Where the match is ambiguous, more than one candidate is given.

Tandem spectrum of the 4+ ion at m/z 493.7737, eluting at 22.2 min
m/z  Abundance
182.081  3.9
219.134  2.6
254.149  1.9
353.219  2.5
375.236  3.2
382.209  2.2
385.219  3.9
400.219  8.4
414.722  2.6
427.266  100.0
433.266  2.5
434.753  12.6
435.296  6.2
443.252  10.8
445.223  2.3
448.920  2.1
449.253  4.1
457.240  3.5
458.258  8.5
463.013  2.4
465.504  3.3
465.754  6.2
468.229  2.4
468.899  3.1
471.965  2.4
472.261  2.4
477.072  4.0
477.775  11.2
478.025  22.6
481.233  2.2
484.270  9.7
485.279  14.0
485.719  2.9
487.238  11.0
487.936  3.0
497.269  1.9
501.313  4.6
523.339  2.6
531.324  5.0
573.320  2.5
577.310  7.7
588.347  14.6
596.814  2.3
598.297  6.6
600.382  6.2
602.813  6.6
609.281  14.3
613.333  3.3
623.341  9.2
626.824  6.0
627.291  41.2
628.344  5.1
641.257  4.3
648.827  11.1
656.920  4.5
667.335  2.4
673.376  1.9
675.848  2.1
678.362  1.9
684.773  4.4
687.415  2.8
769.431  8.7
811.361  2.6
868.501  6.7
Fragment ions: no ion series assigned
Top hit: unidentified

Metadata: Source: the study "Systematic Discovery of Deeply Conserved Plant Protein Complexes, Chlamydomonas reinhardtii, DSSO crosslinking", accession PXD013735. Derived from Chlamydomonas reinhardtii. Recorded for this sample: run type: fraction series; strain: UTEX 90; material: whole-cell native extract; treatment: DSSO crosslinking (0.5 mM, 1 hour); extract: size exclusion chromatography fraction of native extract; fraction: SEC fraction 13. Digestion was done with chymotrypsin. Mass spectrometer: Orbitrap Fusion Lumos. Fragmentation method: CID.